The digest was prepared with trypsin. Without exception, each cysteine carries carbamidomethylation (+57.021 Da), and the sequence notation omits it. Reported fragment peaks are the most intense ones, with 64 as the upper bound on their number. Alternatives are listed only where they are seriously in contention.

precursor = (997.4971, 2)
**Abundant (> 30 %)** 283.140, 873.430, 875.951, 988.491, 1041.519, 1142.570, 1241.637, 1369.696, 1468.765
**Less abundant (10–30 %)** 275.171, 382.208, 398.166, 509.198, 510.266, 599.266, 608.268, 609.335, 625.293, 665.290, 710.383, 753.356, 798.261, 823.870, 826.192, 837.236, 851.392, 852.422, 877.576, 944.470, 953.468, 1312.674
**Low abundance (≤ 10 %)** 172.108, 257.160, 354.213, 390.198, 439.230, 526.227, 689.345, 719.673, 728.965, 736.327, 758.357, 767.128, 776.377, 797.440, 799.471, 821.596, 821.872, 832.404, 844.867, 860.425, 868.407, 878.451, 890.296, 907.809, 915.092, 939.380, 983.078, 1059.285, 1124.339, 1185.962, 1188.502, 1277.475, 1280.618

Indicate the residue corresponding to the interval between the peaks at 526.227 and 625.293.
Delta = 99.066; match: valine (V) (residue mass 99.068).

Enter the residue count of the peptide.
It contains 20 residues.

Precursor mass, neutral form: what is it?
1992.980 Da [(m/z − 1.00728) × 2].

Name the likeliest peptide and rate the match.
QDPGQVGAVTPAPSGLEDQK - high, 99%

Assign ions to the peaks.
y2-H2O (257.160), y2 (275.171), int(PGQ) (283.140), int(PGQV) (382.208), y3 (390.198), b4 (398.166), int(PGQVG) (439.230), b5-NH3 (509.198), int(PGQVGA) (510.266), b5 (526.227), int(PSGLED) (599.266), b6-NH3 (608.268), b6 (625.293), b7-NH3 (665.290), y6 (689.345), b8-NH3 (736.327), b8 (753.356), y7 (776.377), b9 (852.422), y8 (873.430), y18(2+) (875.951), y9 (944.470), b10 (953.468), parent-H2O(2+) (988.491), y10 (1041.519), y11 (1142.570), y12 (1241.637), y13 (1312.674), y14 (1369.696), y15 (1468.765)

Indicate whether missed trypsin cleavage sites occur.
No, none.

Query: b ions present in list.
b4, b5, b6, b8, b9 and b10.